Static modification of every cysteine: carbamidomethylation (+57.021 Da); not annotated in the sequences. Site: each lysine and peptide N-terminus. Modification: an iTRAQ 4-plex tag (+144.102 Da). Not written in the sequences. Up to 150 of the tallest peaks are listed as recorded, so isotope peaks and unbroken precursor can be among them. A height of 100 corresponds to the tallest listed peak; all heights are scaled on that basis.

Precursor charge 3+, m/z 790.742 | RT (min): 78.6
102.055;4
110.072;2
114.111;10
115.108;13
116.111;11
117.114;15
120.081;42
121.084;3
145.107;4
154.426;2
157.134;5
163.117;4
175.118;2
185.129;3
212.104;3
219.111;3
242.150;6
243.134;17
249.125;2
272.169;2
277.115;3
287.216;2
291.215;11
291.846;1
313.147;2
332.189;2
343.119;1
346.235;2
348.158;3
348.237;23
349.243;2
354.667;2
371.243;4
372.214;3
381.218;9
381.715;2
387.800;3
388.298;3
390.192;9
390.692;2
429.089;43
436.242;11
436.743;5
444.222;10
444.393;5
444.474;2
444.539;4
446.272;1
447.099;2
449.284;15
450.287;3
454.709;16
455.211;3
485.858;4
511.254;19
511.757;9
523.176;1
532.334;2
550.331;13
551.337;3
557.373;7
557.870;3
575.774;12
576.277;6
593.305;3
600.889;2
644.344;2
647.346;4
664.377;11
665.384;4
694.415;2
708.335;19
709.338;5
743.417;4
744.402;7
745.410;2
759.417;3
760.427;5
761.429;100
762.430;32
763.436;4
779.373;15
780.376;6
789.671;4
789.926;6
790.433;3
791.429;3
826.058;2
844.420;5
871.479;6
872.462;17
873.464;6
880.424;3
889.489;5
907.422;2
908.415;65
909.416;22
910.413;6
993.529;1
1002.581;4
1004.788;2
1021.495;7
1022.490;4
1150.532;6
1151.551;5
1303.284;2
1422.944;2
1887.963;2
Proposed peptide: VTTM(ox)DAELEFAIQPNTTGK
ID confidence: 0.99
Close rivals: none close
Mods: oxidation on M4 | Elemental formula: C97[13C]6H168N24[15N]2O35S | Monoisotopic mass: 2369.2028 Da | Intensity explained: 71% | Bond coverage: 15 of 18 | Order taken from the database: V1-T3, F10-A11
Explained peaks:
imm. E	102.055
reporter ion	114.111
reporter ion	115.108
reporter ion	116.111
reporter ion	117.114
imm. F	120.081
imm. F 13C	121.084
int AI-28	157.134
int AI	185.129
int PN	212.104
int FA	219.111
int IQ	242.150
int EL	243.134
y1	291.215
int EFA	348.158
y2	348.237
y2 13C	349.243
y6-18^2	372.214
y6^2	381.218
y7-18^2	436.242
y7-18^2 13C	436.743
b3	446.272
y3	449.284
y3 13C	450.287
y4	550.331
y4 13C	551.337
b4	593.305
y5-17	647.346
y5	664.377
y5 13C	665.384
b5	708.335
b5 13C	709.338
y6-18	743.417
y6-17	744.402
y6-17 13C	745.410
y6	761.429
y6 13C	762.430
y6 13C2	763.436
b6	779.373
b6 13C	780.376
b7-64	844.420
y7-18	871.479
y7-17	872.462
y7-17 13C	873.464
a7	880.424
y7	889.489
b7	908.415
b7 13C	909.416
b7 13C2	910.413
y8	1002.581
b8	1021.495
b8 13C	1022.490
b9	1150.532

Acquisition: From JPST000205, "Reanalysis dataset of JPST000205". Source species: Homo sapiens. Quantitative proteomics comparing a metastatic clone of the colorectal cancer cell line HCT116 with its non-metastatic parent clone. Samples were iTRAQ 4-plex labelled (metastatic: 116/117. Sample conditions: strain: HCT116; material: cells; health: colorectal cancer; itraq mix: metastatic clone (116, 117) vs non-metastatic parent clone (114, 115). Digestion protease: trypsin. For these measurements the instrument was LTQ Orbitrap Velos.